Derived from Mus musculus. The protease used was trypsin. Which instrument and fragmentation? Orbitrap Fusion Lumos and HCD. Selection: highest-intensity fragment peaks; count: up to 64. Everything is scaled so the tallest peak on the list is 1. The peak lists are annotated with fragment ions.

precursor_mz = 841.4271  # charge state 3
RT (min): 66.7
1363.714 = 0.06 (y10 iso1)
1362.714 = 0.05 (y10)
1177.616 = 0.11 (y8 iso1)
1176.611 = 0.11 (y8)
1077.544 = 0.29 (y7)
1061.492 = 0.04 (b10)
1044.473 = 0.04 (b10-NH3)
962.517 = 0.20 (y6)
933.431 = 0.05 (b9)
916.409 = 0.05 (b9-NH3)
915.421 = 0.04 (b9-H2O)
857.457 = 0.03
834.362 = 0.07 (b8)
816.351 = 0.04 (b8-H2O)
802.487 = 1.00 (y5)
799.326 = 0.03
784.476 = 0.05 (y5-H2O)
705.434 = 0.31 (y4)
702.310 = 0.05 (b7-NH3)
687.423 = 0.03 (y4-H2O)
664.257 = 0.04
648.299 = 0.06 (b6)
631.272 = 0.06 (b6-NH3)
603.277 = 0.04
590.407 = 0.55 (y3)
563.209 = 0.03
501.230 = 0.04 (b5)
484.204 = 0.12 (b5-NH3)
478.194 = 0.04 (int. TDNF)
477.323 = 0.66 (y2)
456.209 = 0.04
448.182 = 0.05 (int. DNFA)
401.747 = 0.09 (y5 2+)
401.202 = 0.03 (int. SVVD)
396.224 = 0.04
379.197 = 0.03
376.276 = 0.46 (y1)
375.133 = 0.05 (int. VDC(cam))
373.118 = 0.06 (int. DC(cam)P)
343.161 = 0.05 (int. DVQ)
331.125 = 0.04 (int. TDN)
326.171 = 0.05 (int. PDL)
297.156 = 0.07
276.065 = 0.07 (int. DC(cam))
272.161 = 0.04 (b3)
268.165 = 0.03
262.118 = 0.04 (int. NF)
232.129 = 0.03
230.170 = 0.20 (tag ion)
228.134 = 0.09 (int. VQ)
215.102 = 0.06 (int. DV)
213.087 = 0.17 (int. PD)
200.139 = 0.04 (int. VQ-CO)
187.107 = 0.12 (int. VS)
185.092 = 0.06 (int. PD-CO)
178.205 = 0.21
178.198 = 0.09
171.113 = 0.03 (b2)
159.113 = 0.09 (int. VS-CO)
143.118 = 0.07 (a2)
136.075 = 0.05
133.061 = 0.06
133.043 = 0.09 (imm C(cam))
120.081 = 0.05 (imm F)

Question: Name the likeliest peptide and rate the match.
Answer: GLTDNFADVQVSVVDC(cam)PDLTK(tmt)
Conf.: 0.99